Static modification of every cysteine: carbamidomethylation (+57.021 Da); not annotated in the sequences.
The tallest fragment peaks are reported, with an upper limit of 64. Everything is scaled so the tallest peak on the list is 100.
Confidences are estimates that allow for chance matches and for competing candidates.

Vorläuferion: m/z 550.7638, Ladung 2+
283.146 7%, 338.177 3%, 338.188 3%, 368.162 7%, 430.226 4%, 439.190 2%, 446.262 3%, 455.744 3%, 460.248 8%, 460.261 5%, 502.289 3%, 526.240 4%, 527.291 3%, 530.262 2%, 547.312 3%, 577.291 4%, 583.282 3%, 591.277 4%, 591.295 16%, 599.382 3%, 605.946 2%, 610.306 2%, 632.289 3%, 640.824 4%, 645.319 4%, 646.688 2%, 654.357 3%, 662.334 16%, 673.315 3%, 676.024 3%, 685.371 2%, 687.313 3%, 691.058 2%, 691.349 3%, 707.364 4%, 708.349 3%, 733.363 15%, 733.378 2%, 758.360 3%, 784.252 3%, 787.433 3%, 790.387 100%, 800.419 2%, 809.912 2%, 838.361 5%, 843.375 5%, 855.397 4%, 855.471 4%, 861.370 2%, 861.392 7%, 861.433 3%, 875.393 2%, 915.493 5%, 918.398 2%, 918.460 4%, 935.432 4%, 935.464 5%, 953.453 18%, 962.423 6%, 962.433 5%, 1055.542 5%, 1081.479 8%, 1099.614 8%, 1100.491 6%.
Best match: FYGAAMGEVR 99%
Chemical formula: C49H73N13O14S
Bonds covered: 6 of 9
Fragment ions: 460.248 = y4; 591.295 = y5 +M; 662.334 = y6 +A; 733.363 = y7 +A; 790.387 = y8 +G; 953.453 = y9 +Y; 368.162 = b3 +FYG; 439.190 = b4 +A; 935.432 = y9-H2O; 283.146 = a2

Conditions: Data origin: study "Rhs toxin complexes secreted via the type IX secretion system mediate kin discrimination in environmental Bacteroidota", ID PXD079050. Sample: Chryseobacterium nematophagum. Experimental condition: material: culture supernatant (secreted proteins); time: overnight culture; extract: TCA precipitation. Proteolysis was carried out with trypsin. Acquired on timsTOF HT.